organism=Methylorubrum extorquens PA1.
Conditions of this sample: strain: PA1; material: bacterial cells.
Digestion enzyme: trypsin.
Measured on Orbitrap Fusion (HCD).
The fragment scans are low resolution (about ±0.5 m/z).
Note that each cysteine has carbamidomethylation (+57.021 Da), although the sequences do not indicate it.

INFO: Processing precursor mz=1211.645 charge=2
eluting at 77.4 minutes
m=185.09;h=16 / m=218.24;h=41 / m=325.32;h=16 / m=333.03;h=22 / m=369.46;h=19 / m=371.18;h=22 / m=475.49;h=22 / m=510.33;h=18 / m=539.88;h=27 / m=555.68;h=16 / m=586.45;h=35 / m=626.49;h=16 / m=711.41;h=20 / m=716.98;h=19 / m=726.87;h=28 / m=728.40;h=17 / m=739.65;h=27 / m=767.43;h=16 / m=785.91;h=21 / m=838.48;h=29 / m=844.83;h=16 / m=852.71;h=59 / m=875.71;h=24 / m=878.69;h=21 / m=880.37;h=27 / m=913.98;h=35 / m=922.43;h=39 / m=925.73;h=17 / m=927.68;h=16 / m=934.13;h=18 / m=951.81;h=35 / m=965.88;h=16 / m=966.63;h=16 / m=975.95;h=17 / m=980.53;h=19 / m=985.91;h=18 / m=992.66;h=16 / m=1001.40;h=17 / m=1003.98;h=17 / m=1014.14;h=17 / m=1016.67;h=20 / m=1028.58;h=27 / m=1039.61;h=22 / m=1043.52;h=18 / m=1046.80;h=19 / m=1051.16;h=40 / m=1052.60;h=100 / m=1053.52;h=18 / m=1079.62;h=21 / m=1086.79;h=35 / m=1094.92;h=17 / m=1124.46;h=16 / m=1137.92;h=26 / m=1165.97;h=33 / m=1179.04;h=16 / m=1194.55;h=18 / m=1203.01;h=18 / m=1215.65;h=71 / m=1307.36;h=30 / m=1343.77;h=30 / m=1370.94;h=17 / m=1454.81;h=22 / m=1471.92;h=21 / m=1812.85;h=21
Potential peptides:
  ALIALQELVQKYPTSEYAADAK (confidence 99%)
PTMs: none
Chemical formula: C110H176N26O35
Explained intensity: 39%
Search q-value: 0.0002
Source protein: Outer membrane protein assembly factor BamD (bamD, B7KSD1)
Location: 149-170
Taxon: Methylorubrum extorquens
Observed mass: 2421.275 Da
Stretches of unproven order: A1-L2, I3-A4, L5-Q6, P13-S15, E16-Y17, A18-D20, A21-K22
Ion assignments: y10 at 1052.60, y11 at 1215.65, b8 at 852.71, y2 at 218.24, b9 at 951.81, y12 at 1343.77, b7 at 739.65, y5 at 475.49, y13-17 at 1454.81, y16 at 1812.85, y14(2+) at 785.91, b10 at 1079.62, y13 at 1471.92, a7 at 711.41, b4 at 369.46, y10 M+1 at 1053.52, precursor-18(2+) at 1203.01, b12 at 1370.94, y7 at 767.43, b2 at 185.09